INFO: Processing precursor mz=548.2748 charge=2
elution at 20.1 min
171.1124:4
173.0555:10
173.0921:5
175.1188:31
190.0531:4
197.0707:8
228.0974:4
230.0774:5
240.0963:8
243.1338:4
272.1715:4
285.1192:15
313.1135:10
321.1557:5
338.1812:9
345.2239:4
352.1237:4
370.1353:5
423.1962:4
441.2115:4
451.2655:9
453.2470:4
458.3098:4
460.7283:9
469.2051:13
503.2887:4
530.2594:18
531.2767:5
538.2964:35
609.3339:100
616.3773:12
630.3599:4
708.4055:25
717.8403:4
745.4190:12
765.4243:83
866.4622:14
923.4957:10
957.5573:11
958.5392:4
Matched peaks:
175.12 y1
338.18 y2
451.27 y3
538.30 y4
609.33 y5
708.41 y6
765.42 y7
866.46 y8
923.50 y9
173.06 b2
230.08 b3
321.16 y2-NH3
453.25 y9-H2O²⁺
313.11 b4-H2O
370.14 b5-H2O
469.21 b6-H2O
171.11 int(VA)
Best hit: GDGTGVASIYR (99%)
Mods: none
Calculated monoisotopic mass: 1094.5356 Da
Bonds covered: 9 of 10
Protein match: Peptidyl-prolyl cis-trans isomerase H (PPIH, O43447)
Organism: Homo sapiens
Observed mass: 1094.535 Da

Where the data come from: The sample originates from Homo sapiens. Protein amino groups acetylated, ubiquitin removed by USP2 catalytic core, freed lysine amines chemically tagged; ubiquitinated peptides isolated by COFRADIC fractionation; LC-MS/MS on Q Exactive. Recorded for this sample: run type: fraction series; strain: Jurkat; material: cell lysate; extract: ubiquitinated peptides (COFRADIC enrichment); method: Q Exactive. Fragmented using HCD.